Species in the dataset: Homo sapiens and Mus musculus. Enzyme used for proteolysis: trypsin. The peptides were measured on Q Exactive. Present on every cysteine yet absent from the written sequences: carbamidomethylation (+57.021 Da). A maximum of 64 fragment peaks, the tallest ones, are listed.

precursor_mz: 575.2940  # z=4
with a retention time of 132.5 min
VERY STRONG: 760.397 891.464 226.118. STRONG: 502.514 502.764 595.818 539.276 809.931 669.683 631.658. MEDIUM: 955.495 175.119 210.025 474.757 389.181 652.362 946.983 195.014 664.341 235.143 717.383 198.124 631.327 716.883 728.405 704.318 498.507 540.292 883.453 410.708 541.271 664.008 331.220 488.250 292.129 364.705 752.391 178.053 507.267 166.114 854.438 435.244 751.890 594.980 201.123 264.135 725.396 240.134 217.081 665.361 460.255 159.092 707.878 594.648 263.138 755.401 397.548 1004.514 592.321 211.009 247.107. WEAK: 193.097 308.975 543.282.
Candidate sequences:
1) AGYPQYVSEILEKVTCERR | 0.99
Mods: only the fixed ones
Calculated monoisotopic mass: 2297.1474 Da
Intensity explained: 77%
Bond coverage: 14 of 18
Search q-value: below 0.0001
From protein: Leucine-rich PPR motif-containing protein, mitochondrial (LRPPRC, P42704)
Location: 315-333
Species: Homo sapiens
Neutral mass: 2297.147 Da
Ions assigned:
175.12: y1
331.22: y2
166.11: y2^2
410.71: y6^2
474.76: y7^2
539.28: y8^2
595.82: y9^2
397.55: y9^3
652.36: y10^2
435.24: y10^3
716.88: y11^2
760.40: y12^2
507.27: y12^3
809.93: y13^2
540.29: y13^3
891.46: y14^2
594.65: y14^3
955.50: y15^2
669.68: y16^3
502.51: y16^4
543.28: y17^4
292.13: b3
389.18: b4
704.32: y5-NH3
707.88: y11-H2O^2
751.89: y12-NH3^2
946.98: y15-NH3^2
264.14: a3
198.12: internal PQ-CO
201.12: internal VT
217.08: internal SE
226.12: internal PQ
235.14: internal YV-CO
263.14: internal YV
488.25: internal PQYV
502.76: y16^4+i
594.98: y14^3+i
717.38: y11^2+i
752.39: y12-NH3^2+i
Further peaks fit a co-eluting peptide: VREIQEKLDAFIEALHQEK, 4+, precursor 574.81. Ions: y4 541.27, y6 725.40, b6 755.40, y7 854.44